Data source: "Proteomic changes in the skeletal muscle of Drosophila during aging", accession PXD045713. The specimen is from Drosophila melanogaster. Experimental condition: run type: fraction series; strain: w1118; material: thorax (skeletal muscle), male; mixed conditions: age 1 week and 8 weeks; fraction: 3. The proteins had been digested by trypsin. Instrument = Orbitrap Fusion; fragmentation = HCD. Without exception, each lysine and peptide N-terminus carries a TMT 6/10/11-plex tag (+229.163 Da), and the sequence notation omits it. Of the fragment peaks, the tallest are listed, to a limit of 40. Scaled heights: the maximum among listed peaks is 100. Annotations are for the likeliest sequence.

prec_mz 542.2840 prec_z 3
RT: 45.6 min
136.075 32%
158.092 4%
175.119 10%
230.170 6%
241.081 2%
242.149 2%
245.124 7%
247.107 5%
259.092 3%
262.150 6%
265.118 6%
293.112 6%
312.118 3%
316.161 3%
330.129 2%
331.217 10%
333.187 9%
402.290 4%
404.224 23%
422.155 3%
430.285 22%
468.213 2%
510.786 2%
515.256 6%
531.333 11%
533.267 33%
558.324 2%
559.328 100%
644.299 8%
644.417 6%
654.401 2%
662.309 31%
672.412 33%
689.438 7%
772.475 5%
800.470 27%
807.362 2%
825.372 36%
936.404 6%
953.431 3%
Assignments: y_1 (175.119) | y_2 (262.150) | y_3 (333.187) | y_4 (404.224) | y_5 (533.267) | y_6 (662.309) | y_7 (825.372) | y_8 (953.431) | b_1 (331.217) | b_2 (430.285) | b_3 (559.328) | b_4 (672.412) | b_5 (800.470) | y_1-NH3 (158.092) | y_2-NH3 (245.124) | y_3-NH3 (316.161) | y_5-H2O (515.256) | y_6-H2O (644.299) | y_7-H2O (807.362) | y_8-NH3 (936.404) | y_8-H2O²⁺ (468.213) | b_4-H2O (654.401) | a_2 (402.290) | a_3 (531.333) | a_4 (644.417) | a_5 (772.475) | int EE-H2O (241.081) | int LQ (242.149) | int EE (259.092) | int YE-CO (265.118) | int YE (293.112) | int EEA-H2O (312.118) | int EEA (330.129) | int YEE (422.155) | Y immonium (136.075) | whole tag (230.170)
Candidate sequences: {"TVELQYEEAASR": "secure"}
Modified residues: only the fixed ones
Calculated monoisotopic mass: 1623.8307 Da
Error: -0.3 ppm
Bond coverage: 11 of 11
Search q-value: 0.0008
From protein: Paramyosin, long form (Prm, P35415)
Location: 631-642
Neutral mass: 1623.830 Da
Stretches of unproven order: none